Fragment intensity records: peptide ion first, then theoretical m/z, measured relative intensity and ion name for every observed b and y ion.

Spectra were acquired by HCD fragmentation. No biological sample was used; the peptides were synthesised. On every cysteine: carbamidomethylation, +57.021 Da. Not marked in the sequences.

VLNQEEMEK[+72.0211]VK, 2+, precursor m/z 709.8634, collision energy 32
[147.11, 100] (y1)
[964.47, 70] (y7)
[213.16, 48] (b2)
[1206.57, 46] (y9)
[835.42, 39] (y6)
[575.34, 28] (y4)
[706.38, 24] (y5)
[446.30, 22] (y3)
[327.20, 20] (b3)
[584.30, 12] (b5)
[246.18, 12] (y2)
[455.26, 12] (b4)
[1092.52, 10] (y8)
[418.22, 5] (y6++)
[603.79, 4] (y9++)
[1272.61, 3] (b10)
[1319.65, 3] (y10)
[713.35, 3] (b6)
[1173.55, 2] (b9)
[660.33, 1] (y10++)

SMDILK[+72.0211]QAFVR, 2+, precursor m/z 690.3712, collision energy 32
[933.55, 100] (y7)
[820.47, 58] (y6)
[175.12, 55] (y1)
[334.11, 54] (b3)
[620.35, 51] (y5)
[219.08, 36] (b2)
[421.26, 24] (y3)
[1161.66, 20] (y9)
[467.28, 11] (y7++)
[1046.64, 11] (y8)
[447.19, 5] (b4)
[274.19, 5] (y2)
[492.29, 5] (y4)
[959.49, 2] (b8)

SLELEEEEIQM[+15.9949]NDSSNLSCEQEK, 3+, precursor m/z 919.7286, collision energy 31
[201.12, 100] (b2)
[330.17, 68] (b3)
[443.25, 47] (b4)
[533.26, 39] (y4)
[147.11, 26] (y1)
[830.38, 22] (b7)
[404.21, 19] (y3)
[276.16, 18] (y2)
[959.42, 17] (b8)
[1347.60, 16] (b11)
[701.34, 12] (b6)
[1072.50, 11] (b9)
[893.40, 11] (y7)
[1200.56, 8] (b10)
[964.40, 6] (y16++)
[899.88, 6] (y15++)
[267.13, 3] (y4++)

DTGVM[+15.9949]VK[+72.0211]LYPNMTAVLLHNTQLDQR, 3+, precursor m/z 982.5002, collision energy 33
[925.98, 100] (y16++)
[1011.50, 78] (y8)
[303.18, 75] (y2)
[1007.51, 62] (y17++)
[1124.58, 58] (y9)
[1237.66, 52] (y10)
[874.44, 39] (y7)
[175.12, 31] (y1)
[1850.95, 28] (y16)
[1336.73, 24] (y11)
[520.21, 21] (b5)
[1508.82, 20] (y13)
[1407.77, 18] (y12)
[1164.11, 18] (y19++)
[373.17, 18] (b4)
[274.10, 17] (b3)
[1064.05, 16] (y18++)
[619.28, 12] (b6)
[760.39, 12] (y6)
[1213.65, 10] (y20++)
[704.39, 9] (y12++)
[820.43, 7] (y14++)
[506.25, 7] (y8++)
[217.08, 6] (b2)
[619.34, 6] (y10++)
[418.20, 6] (y3)
[1639.86, 6] (y14)
[1287.16, 5] (y21++)
[932.48, 4] (b8)
[659.35, 4] (y5)
[819.39, 4] (b7)
[531.29, 4] (y4)
[562.79, 3] (y9++)

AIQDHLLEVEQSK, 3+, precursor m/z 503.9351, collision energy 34
[832.44, 100] (y7)
[719.36, 98] (y6)
[590.31, 70] (y5)
[945.53, 60] (y8)
[234.14, 55] (y2)
[491.25, 51] (y4)
[541.80, 49] (y9++)
[185.13, 45] (b2)
[147.11, 38] (y1)
[362.20, 35] (y3)
[565.27, 25] (b5)
[678.36, 25] (b6)
[663.34, 24] (y11++)
[1082.58, 17] (y9)
[599.31, 13] (y10++)
[791.44, 10] (b7)
[920.48, 10] (b8)
[283.14, 8] (b5++)
[719.88, 8] (y12++)
[1197.61, 6] (y10)
[428.21, 4] (b4)

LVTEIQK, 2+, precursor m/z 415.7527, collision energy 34
[717.41, 100] (y6)
[443.25, 87] (b4)
[147.11, 63] (y1)
[314.21, 58] (b3)
[517.30, 47] (y4)
[388.26, 37] (y3)
[275.17, 33] (y2)
[556.33, 12] (b5)
[213.16, 5] (b2)
[359.21, 3] (y6++)